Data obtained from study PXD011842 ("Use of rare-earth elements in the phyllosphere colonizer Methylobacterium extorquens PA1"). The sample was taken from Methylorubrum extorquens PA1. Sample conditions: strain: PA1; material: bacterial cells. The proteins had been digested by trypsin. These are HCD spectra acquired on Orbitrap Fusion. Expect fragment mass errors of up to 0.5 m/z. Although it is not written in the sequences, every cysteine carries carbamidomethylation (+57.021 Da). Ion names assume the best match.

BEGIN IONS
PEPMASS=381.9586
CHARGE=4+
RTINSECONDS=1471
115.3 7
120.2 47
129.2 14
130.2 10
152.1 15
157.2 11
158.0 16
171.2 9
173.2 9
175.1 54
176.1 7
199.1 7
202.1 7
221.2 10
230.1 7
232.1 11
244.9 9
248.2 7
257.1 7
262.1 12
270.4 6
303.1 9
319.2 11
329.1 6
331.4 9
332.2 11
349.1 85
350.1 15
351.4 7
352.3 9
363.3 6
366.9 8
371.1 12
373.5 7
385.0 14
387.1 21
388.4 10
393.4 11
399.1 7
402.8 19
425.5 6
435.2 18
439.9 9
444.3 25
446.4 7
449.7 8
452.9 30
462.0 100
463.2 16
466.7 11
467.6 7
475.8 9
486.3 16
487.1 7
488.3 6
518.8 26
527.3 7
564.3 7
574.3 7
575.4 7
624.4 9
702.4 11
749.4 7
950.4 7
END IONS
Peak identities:
175.1 y1+ +R
262.1 y2+ +S
349.1 y3+ +S
462.0 y4+ +L
575.4 y5+ +I
202.1 b2+ +SN
486.3 b4+ +KR
702.4 b6+ +TD
950.4 b8+ +TF
475.8 b8++
158.0 y1-NH3+
444.3 y4-H2O+
466.7 b8-H2O++
120.2 imm(F)
350.1 y3+ iso1
463.2 y4+ iso1
Possible peptides:
#1 SNKRTDTFILSSR | near certain
Mods: none; Calculated monoisotopic mass: 1523.8056 Da; Share of listed intensity explained: 47%; Taxon: Methylorubrum extorquens; Precursor neutral mass: 1523.805 Da; Residues whose order the peaks leave open: S1-N2, K3-R4, T5-D6, T7-F8